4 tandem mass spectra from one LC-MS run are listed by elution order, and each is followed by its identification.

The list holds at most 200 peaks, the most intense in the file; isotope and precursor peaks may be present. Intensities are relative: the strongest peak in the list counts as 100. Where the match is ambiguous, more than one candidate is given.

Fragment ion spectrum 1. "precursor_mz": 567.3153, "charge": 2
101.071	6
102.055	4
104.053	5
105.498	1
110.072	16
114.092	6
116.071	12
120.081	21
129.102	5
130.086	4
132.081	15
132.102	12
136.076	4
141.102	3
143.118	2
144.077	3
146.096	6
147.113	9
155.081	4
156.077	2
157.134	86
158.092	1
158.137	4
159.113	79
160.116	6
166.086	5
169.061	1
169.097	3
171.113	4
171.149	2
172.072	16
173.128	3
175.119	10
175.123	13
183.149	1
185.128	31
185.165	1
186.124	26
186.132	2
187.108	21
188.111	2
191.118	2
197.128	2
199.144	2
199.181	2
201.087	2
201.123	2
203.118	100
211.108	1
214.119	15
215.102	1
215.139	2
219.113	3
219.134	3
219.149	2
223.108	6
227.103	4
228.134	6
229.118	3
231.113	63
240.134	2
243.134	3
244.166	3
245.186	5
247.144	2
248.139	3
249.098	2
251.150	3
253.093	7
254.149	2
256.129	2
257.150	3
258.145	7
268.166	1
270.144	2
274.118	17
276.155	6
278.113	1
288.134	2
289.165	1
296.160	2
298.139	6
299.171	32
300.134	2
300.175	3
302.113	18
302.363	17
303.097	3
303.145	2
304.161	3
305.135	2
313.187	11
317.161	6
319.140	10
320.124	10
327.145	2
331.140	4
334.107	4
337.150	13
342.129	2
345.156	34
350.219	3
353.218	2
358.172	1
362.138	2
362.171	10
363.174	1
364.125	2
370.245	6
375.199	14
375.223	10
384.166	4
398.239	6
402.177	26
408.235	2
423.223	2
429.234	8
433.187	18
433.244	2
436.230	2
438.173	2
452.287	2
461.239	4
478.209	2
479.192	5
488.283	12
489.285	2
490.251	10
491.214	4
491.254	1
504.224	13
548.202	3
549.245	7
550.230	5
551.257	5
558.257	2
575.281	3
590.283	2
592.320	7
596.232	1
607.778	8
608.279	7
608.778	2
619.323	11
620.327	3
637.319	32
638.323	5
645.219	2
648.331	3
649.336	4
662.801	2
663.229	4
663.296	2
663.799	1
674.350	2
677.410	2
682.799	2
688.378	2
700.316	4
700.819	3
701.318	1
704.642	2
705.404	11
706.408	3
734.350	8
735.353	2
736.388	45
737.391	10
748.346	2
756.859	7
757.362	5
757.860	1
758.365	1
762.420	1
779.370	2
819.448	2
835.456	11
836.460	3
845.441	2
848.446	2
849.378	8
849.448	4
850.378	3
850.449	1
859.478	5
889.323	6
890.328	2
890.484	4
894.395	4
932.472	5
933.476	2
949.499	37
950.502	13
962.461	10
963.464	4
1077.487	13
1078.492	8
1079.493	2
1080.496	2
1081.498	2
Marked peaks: 147.113 (y1+ +K), 276.155 (y2+ +E), 375.223 (y3+ +V), 490.251 (y4+ +D), 637.319 (y5+ +F), 736.388 (y6+ +V), 835.456 (y7+ +V), 949.499 (y8+ +N), 185.128 (b2+ +AI), 299.171 (b3+ +N), 398.239 (b4+ +V), 129.102 (y1-H2O+), 130.086 (y1-NH3+), 258.145 (y2-H2O+), 932.472 (y8-NH3+), 157.134 (a2+), 370.245 (a4+), 313.187 (int NVV), 362.171 (int VFD), 461.239 (int VVFD), 491.214 (int FDVE), 102.055 (imm(E)), 120.081 (imm(F)), 158.137 (a2+ iso1), 186.132 (b2+ iso1), 300.175 (b3+ iso1), 363.174 (int VFD iso1), 491.254 (y4+ iso1), 638.323 (y5+ iso1), 737.391 (y6+ iso1), 836.460 (y7+ iso1), 933.476 (y8-NH3+ iso1), 950.502 (y8+ iso1)
Proposed sequence: AINVVFDVEK (prob. 0.99)
Modified residues: none
Chemical formula: C52H84N12O16
Error: +2.8 ppm
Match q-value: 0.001

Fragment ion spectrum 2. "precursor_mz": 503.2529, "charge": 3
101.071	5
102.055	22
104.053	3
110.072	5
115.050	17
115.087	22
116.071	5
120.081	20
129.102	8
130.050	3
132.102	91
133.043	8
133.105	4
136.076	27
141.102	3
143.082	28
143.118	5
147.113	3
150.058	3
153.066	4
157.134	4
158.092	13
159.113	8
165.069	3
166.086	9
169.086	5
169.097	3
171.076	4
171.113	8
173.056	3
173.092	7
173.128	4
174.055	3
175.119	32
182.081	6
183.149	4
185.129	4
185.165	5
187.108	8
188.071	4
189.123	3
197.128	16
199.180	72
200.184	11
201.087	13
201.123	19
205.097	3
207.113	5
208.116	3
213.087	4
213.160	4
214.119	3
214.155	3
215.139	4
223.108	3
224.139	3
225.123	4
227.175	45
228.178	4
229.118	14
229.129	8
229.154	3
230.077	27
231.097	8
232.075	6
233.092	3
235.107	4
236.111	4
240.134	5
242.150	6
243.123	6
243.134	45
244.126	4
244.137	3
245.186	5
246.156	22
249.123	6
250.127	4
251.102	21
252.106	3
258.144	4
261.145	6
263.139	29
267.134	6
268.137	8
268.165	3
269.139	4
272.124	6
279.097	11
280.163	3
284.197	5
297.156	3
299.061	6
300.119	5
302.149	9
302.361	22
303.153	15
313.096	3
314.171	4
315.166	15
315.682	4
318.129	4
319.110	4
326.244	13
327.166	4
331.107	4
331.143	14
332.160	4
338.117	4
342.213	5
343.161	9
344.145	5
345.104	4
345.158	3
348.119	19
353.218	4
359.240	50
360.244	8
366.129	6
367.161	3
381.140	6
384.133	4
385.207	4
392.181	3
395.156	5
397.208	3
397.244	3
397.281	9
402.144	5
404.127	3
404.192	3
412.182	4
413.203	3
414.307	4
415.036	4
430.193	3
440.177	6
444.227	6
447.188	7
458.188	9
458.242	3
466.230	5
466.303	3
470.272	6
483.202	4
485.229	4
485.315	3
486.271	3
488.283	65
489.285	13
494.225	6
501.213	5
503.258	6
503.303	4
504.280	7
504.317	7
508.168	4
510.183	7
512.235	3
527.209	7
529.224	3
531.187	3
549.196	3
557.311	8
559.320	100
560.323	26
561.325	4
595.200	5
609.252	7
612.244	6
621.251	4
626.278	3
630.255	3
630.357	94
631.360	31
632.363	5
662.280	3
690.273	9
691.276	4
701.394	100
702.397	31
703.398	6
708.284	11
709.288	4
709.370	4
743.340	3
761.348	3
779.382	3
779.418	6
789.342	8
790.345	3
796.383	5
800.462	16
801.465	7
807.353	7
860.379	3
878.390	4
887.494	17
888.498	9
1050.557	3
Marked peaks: 175.119 (y1+ +R), 246.156 (y2+ +A), 359.240 (y3+ +L), 488.283 (y4+ +E), 559.320 (y5+ +A), 280.163 (y5++), 630.357 (y6+ +A), 315.682 (y6++), 701.394 (y7+ +A), 800.462 (y8+ +V), 887.494 (y9+ +S), 1050.557 (y10+ +Y), 115.050 (b2+ +GG), 230.077 (b3+ +D), 343.161 (b4+ +I), 458.188 (b5+ +D), 621.251 (b6+ +Y), 708.284 (b7+ +S), 807.353 (b8+ +V), 878.390 (b9+ +A), 158.092 (y1-NH3+), 229.129 (y2-NH3+), 342.213 (y3-NH3+), 470.272 (y4-H2O+), 440.177 (b5-H2O+), 690.273 (b7-H2O+), 789.342 (b8-H2O+), 860.379 (b9-H2O+), 315.166 (a4+), 430.193 (a5+), 115.087 (int AA-CO), 143.082 (int AA), 143.118 (int VA-CO), 157.134 (int LA-CO), 159.113 (int SV-CO), 169.097 (int SV-H2O), 171.113 (int VA), 173.056 (int GD), 173.092 (int AE-CO), 185.129 (int LA), 187.108 (int SV), 201.087 (int AE), 201.123 (int DI-CO), 214.119 (int AAA), 215.139 (int EL-CO), 223.108 (int YS-CO), 225.123 (int EL-H2O), 229.118 (int DI), 233.092 (int YS-H2O), 240.134 (int SVA-H2O), 242.150 (int VAA), 243.134 (int EL), 251.102 (int YS), 258.144 (int SVA), 272.124 (int AAE), 279.097 (int DY), 314.171 (int AEL), 344.145 (int DID), 348.119 (int DYS-H2O), 366.129 (int DYS), 385.207 (int AAEL), 392.181 (int IDY), 102.055 (imm(E)), 136.076 (imm(Y)), 244.137 (int EL iso1), 252.106 (int YS iso1), 360.244 (y3+ iso1), 489.285 (y4+ iso1), 560.323 (y5+ iso1), 561.325 (y5+ iso2), 631.360 (y6+ iso1), 632.363 (y6+ iso2), 691.276 (b7-H2O+ iso1), 702.397 (y7+ iso1), 703.398 (y7+ iso2), 709.288 (b7+ iso1), 790.345 (b8-H2O+ iso1), 801.465 (y8+ iso1), 888.498 (y9+ iso1)
Proposed sequence: GGDIDYSVAAAELAR (prob. 0.99)
Modified residues: none
Chemical formula: C64H102N18O24
Error: +3.6 ppm
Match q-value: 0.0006
Protein's organism: Legionella pneumophila

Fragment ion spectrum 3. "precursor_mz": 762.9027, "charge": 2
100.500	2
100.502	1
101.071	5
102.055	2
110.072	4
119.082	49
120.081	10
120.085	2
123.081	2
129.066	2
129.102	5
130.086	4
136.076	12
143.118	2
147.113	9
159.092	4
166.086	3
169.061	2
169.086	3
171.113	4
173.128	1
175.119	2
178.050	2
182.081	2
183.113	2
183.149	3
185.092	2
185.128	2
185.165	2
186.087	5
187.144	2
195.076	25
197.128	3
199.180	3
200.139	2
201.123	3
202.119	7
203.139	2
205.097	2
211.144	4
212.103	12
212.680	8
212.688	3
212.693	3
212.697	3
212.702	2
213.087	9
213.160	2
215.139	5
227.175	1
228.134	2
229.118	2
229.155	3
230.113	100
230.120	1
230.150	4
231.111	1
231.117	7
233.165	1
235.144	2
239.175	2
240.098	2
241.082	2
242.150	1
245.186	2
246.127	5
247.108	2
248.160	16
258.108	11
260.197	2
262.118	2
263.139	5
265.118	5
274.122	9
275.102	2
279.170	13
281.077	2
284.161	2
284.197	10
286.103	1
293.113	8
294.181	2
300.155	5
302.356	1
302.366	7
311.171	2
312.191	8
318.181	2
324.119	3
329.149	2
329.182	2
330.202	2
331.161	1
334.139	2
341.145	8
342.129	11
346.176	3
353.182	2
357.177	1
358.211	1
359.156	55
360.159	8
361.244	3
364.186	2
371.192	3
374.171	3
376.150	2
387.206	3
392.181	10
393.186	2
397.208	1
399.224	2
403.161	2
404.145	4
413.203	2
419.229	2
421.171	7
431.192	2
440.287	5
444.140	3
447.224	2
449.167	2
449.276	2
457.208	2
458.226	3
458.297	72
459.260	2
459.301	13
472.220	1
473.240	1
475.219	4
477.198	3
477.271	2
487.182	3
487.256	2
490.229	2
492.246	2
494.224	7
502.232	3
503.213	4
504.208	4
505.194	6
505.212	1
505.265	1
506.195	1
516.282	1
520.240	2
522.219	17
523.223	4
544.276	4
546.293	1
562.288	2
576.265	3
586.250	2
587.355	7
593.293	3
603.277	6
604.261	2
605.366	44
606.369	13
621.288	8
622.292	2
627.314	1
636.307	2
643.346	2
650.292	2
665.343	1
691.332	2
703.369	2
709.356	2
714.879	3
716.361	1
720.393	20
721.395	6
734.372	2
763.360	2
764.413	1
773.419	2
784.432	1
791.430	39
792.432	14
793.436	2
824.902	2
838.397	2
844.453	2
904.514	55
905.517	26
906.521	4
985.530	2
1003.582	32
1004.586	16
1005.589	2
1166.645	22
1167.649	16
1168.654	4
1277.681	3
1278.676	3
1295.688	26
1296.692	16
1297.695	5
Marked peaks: 147.113 (y1+ +K), 248.160 (y2+ +T), 361.244 (y3+ +L), 458.297 (y4+ +P), 605.366 (y5+ +F), 720.393 (y6+ +D), 791.430 (y7+ +A), 904.514 (y8+ +I), 1003.582 (y9+ +V), 1166.645 (y10+ +Y), 1295.688 (y11+ +E), 230.113 (b2+ +TQ), 359.156 (b3+ +E), 522.219 (b4+ +Y), 621.288 (b5+ +V), 734.372 (b6+ +I), 129.102 (y1-H2O+), 130.086 (y1-NH3+), 230.150 (y2-H2O+), 440.287 (y4-H2O+), 587.355 (y5-H2O+), 703.369 (y6-NH3+), 773.419 (y7-H2O+), 1277.681 (y11-H2O+), 212.103 (b2-H2O+), 213.087 (b2-NH3+), 341.145 (b3-H2O+), 342.129 (b3-NH3+), 504.208 (b4-H2O+), 505.194 (b4-NH3+), 603.277 (b5-H2O+), 604.261 (b5-NH3+), 716.361 (b6-H2O+), 202.119 (a2+), 331.161 (a3+), 494.224 (a4+), 593.293 (a5+), 183.149 (int PL-CO), 185.128 (int IA), 185.165 (int VI-CO), 187.144 (int LT-CO), 197.128 (int LT-H2O), 211.144 (int PL), 213.160 (int VI), 215.139 (int LT), 235.144 (int YV-CO), 240.098 (int QE-H2O), 258.108 (int QE), 263.139 (int YV), 265.118 (int EY-CO), 275.102 (int EY-H2O), 284.197 (int VIA), 293.113 (int EY), 294.181 (int PLT-H2O), 300.155 (int IAD), 312.191 (int PLT), 334.139 (int ADF), 358.211 (int FPL), 374.171 (int EYV-H2O), 392.181 (int EYV), 399.224 (int VIAD), 403.161 (int QEY-H2O), 421.171 (int QEY), 431.192 (int ADFP), 447.224 (int IADF), 459.260 (int FPLT), 473.240 (int DFPL), 505.265 (int EYVI), 520.240 (int QEYV), 101.071 (imm(Q)), 102.055 (imm(E)), 120.081 (imm(F)), 136.076 (imm(Y)), 360.159 (b3+ iso1), 393.186 (int EYV iso1), 459.301 (y4+ iso1), 505.212 (b4-H2O+ iso1), 506.195 (b4-NH3+ iso1), 523.223 (b4+ iso1), 606.369 (y5+ iso1), 622.292 (b5+ iso1), 721.395 (y6+ iso1), 792.432 (y7+ iso1), 793.436 (y7+ iso2), 905.517 (y8+ iso1), 906.521 (y8+ iso2), 1004.586 (y9+ iso1), 1005.589 (y9+ iso2), 1167.649 (y10+ iso1), 1168.654 (y10+ iso2), 1278.676 (y11-H2O+ iso1), 1296.692 (y11+ iso1), 1297.695 (y11+ iso2)
Proposed sequence: TQEYVIADFPLTK (prob. 0.99)
Modified residues: none
Chemical formula: C71H109N15O22
Error: +2.4 ppm
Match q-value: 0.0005
Protein's organism: Legionella pneumophila

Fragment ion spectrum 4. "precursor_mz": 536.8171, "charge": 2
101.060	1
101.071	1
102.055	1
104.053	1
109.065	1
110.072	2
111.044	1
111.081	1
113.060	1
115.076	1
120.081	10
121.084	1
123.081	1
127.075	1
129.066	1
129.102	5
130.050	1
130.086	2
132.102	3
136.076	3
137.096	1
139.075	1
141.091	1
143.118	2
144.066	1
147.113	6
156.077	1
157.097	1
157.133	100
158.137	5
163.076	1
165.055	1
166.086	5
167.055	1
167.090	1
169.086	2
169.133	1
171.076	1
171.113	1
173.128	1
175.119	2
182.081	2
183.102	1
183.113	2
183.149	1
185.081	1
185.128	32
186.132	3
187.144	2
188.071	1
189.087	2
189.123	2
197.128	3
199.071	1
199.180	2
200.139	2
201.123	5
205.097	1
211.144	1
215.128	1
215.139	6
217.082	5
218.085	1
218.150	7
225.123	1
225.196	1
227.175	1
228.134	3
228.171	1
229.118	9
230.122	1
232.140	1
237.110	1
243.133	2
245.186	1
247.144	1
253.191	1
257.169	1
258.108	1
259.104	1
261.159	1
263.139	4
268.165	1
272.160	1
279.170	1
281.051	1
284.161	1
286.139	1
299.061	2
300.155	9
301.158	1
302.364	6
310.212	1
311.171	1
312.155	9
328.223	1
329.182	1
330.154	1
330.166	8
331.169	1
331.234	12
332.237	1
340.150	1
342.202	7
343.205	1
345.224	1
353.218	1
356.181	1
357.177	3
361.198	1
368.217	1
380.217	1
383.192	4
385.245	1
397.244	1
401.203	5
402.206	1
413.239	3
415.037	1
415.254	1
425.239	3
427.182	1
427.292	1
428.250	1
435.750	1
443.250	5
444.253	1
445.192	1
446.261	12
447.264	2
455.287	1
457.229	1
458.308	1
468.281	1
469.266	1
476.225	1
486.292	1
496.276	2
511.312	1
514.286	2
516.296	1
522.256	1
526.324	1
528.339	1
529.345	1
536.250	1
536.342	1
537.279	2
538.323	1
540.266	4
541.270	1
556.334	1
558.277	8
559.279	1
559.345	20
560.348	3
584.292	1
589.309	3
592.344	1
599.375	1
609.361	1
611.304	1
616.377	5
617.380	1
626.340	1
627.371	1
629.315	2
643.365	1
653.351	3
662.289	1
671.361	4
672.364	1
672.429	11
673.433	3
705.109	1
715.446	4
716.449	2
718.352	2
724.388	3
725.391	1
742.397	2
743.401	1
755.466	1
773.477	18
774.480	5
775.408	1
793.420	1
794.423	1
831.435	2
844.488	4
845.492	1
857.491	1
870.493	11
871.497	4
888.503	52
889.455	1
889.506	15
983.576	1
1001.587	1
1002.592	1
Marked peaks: 147.113 (y1+ +K), 218.150 (y2+ +A), 331.234 (y3+ +L), 446.261 (y4+ +D), 559.345 (y5+ +L), 672.429 (y6+ +L), 773.477 (y7+ +T), 888.503 (y8+ +D), 1001.587 (y9+ +L), 185.128 (b2+ +AL), 300.155 (b3+ +D), 401.203 (b4+ +T), 514.286 (b5+ +L), 627.371 (b6+ +L), 742.397 (b7+ +D), 129.102 (y1-H2O+), 130.086 (y1-NH3+), 200.139 (y2-H2O+), 201.123 (y2-NH3+), 428.250 (y4-H2O+), 755.466 (y7-H2O+), 870.493 (y8-H2O+), 435.750 (y8-H2O++), 983.576 (y9-H2O+), 383.192 (b4-H2O+), 496.276 (b5-H2O+), 609.361 (b6-H2O+), 724.388 (b7-H2O+), 157.133 (a2+), 272.160 (a3+), 486.292 (a5+), 599.375 (a6+), 187.144 (int TL-CO), 189.087 (int DT-CO), 197.128 (int TL-H2O), 199.071 (int DT-H2O), 199.180 (int LL-CO), 215.139 (int TL), 217.082 (int DT), 227.175 (int LL), 229.118 (int LD), 310.212 (int TLL-H2O), 312.155 (int LDT-H2O), 328.223 (int TLL), 330.166 (int LDT), 342.202 (int LLD), 413.239 (int LDLA), 443.250 (int LDTL), 455.287 (int LLDL), 158.137 (a2+ iso1), 186.132 (b2+ iso1), 218.085 (int DT iso1), 230.122 (int LD iso1), 301.158 (b3+ iso1), 331.169 (int LDT iso1), 332.237 (y3+ iso1), 343.205 (int LLD iso1), 402.206 (b4+ iso1), 444.253 (int LDTL iso1), 447.264 (y4+ iso1), 560.348 (y5+ iso1), 673.433 (y6+ iso1), 725.391 (b7-H2O+ iso1), 743.401 (b7+ iso1), 774.480 (y7+ iso1), 871.497 (y8-H2O+ iso1), 889.506 (y8+ iso1), 1002.592 (y9+ iso1)
Proposed sequence: ALDTLLDLAK (prob. 0.99)
Modified residues: none
Chemical formula: C48H85N11O16
Error: +1.9 ppm
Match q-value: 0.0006

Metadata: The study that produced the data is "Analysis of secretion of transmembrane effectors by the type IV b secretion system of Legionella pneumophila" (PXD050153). Sample species: Legionella pneumophila. Proteins were digested with trypsin. Acquisition: HCD on Q Exactive.